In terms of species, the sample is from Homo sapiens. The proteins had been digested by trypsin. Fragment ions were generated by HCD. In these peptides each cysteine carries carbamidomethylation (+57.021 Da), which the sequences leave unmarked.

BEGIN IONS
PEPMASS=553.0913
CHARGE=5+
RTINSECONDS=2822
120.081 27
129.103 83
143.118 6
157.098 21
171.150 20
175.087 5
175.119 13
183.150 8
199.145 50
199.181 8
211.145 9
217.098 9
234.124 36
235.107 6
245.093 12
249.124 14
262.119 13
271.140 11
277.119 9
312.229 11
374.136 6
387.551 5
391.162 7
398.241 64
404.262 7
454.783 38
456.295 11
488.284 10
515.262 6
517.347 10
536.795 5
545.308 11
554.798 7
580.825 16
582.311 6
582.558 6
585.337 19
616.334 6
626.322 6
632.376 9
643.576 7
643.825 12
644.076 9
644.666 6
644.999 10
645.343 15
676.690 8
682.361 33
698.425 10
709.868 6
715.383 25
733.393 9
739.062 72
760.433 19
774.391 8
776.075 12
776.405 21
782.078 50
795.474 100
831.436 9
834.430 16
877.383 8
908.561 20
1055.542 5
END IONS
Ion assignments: y1 175.119, y3 404.262, y4 517.347, y5 632.376, y6 760.433, y8^2+ 488.284, y9^2+ 545.308, y10^2+ 580.825, y10^3+ 387.551, y11^2+ 645.343, y12^2+ 709.868, y13^2+ 774.391, y16^3+ 644.666, y17^3+ 682.361, y18^3+ 715.383, y19^3+ 739.062, y20^3+ 782.078, b2 157.098, b3 271.140, y9-NH3^2+ 536.795, a2 129.103, int. NF-CO 234.124, int. FE-CO 249.124, int. NF 262.119, int. FE 277.119, int. NFE 391.162, immonium F 120.081, y16^3+ M+1 644.999
Assignment: GVNFEAVLRVEEEEANSKQN[Deamidated]ITKR - fairly confident, 95%
Elemental formula: C117H193N35O42; Monoisotopic mass: 2760.4042 Da; Error: +5.7 ppm; Matched intensity: 49%; Measured neutral mass: 2760.420 Da; Order not shown by the fragments: G1-V2, R9-E11, S17-K18, T22-K23